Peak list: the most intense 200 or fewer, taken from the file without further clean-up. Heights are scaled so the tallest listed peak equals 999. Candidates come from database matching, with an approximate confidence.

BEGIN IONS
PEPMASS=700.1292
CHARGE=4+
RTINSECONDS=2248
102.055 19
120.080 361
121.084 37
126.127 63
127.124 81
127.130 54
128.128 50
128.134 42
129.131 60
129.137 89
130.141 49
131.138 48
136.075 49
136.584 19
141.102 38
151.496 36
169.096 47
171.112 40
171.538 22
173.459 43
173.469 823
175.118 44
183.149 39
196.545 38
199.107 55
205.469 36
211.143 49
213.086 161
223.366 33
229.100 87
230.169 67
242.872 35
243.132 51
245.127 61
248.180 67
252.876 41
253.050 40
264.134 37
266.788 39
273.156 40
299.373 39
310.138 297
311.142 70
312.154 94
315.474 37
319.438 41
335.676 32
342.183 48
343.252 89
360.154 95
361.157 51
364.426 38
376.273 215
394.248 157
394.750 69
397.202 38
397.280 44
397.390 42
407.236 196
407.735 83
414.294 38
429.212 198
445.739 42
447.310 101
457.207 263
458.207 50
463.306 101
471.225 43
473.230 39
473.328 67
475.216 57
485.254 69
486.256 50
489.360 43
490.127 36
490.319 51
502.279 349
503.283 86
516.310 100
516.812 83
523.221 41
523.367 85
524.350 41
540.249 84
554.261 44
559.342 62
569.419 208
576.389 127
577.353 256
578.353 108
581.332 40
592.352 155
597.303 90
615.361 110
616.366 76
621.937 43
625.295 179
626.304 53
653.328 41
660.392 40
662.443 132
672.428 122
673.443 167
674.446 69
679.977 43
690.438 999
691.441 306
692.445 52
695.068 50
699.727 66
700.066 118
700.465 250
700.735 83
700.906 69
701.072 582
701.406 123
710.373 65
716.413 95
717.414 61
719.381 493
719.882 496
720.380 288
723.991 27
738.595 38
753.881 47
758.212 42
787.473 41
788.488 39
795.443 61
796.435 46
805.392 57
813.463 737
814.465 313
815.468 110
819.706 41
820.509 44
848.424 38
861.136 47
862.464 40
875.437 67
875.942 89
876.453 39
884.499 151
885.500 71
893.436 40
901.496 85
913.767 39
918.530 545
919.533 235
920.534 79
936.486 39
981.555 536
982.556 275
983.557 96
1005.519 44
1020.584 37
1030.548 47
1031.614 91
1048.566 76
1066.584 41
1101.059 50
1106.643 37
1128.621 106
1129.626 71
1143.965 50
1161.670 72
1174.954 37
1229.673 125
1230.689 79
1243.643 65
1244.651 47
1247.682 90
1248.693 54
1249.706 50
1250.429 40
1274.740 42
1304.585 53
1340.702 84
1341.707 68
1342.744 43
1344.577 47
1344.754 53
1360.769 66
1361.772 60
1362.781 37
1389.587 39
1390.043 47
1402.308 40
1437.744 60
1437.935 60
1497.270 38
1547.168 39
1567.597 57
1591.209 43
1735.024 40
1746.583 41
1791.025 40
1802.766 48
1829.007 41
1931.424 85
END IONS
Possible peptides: {"[+229.1629]-LFSIPMLESLPPDFPAPTLPVMR": "strong, 90%"}
PTMs: a TMT 6/10/11-plex tag on the N-terminus
Molecular formula: C129[13C]4H210N27[15N]O33S2
Mass error: -10.1 ppm
Share of listed intensity explained: 61%
Bond coverage: 18 of 22
Protein: Glutathione S-transferase kappa (CTHT_0002970, G0RZH4)
Measured neutral mass: 2796.488 Da
Order taken from the database: P5-M6, E8-S9, P20-M22
Fragment assignments: 102.055 (E immonium) | 120.080 (F immonium) | 121.084 (F immonium isotope) | 126.127 (reporter ion) | 127.124 (reporter ion) | 127.130 (reporter ion) | 128.128 (reporter ion) | 128.134 (reporter ion) | 129.131 (reporter ion) | 129.137 (reporter ion) | 130.141 (reporter ion) | 131.138 (reporter ion) | 141.102 (internal-PA-CO) | 169.096 (internal-PA) | 171.112 (internal-PT-CO) | 175.118 (y1) | 183.149 (internal-IP-CO) | 199.107 (internal-PT) | 211.143 (internal-IP) | 213.086 (internal-PD) | 229.100 (internal-PM) | 230.169 (intact tag) | 243.132 (y4-NH3++) | 245.127 (internal-FP) | 310.138 (internal-PPD) | 311.142 (internal-PPD isotope) | 342.183 (internal-IPM) | 343.252 (b1) | 360.154 (internal-PDF) | 361.157 (internal-PDF isotope) | 407.236 (y7++) | 407.735 (y7++ isotope) | 429.212 (internal-SIPM) | 457.207 (internal-PPDF) | 458.207 (internal-PPDF isotope) | 471.225 (internal-PMLE) | 485.254 (y4-NH3) | 490.319 (b2) | 502.279 (y4) | 503.283 (y4 isotope) | 554.261 (internal-PPDFP) | 559.342 (b3-H2O) | 577.353 (b3) | 578.353 (b3 isotope) | 615.361 (y5) | 616.366 (y5 isotope) | 625.295 (internal-PPDFPA) | 626.304 (internal-PPDFPA isotope) | 662.443 (a4) | 672.428 (b4-H2O) | 690.438 (b4) | 691.441 (b4 isotope) | 692.445 (b4 2nd isotope) | 710.373 (y13-H2O++) | 716.413 (y6) | 717.414 (y6 isotope) | 719.381 (y13++) | 719.882 (y13++ isotope) | 720.380 (y13++ 2nd isotope) | 796.435 (y7-NH3) | 813.463 (y7) | 814.465 (y7 isotope) | 815.468 (y7 2nd isotope) | 875.437 (y16-NH3++) | 875.942 (y16-NH3++ isotope) | 884.499 (y8) | 885.500 (y8 isotope) | 918.530 (b6) | 919.533 (b6 isotope) | 920.534 (b6 2nd isotope) | 981.555 (y9) | 982.556 (y9 isotope) | 983.557 (y9 2nd isotope) | 1031.614 (b7) | 1128.621 (y10) | 1129.626 (y10 isotope) | 1229.673 (b9-H2O) | 1243.643 (y11) | 1244.651 (y11 isotope) | 1247.682 (b9) | 1248.693 (b9 isotope) | 1249.706 (b9 2nd isotope) | 1340.702 (y12) | 1341.707 (y12 isotope) | 1360.769 (b10) | 1361.772 (b10 isotope) | 1362.781 (b10 2nd isotope) | 1437.744 (y13)

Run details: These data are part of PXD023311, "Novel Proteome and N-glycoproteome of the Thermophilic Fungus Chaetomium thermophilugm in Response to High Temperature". Material from Thermochaetoides thermophila was analysed. Sample conditions: strain: CGMCC 3.17990; material: mycelium; medium: CCM medium; time: 3 days growth; temperature: 30, 50 and 55 °C mixed in one TMT set; fraction: 9. Peptides were produced with trypsin as the protease. Acquisition: HCD on Q Exactive Plus.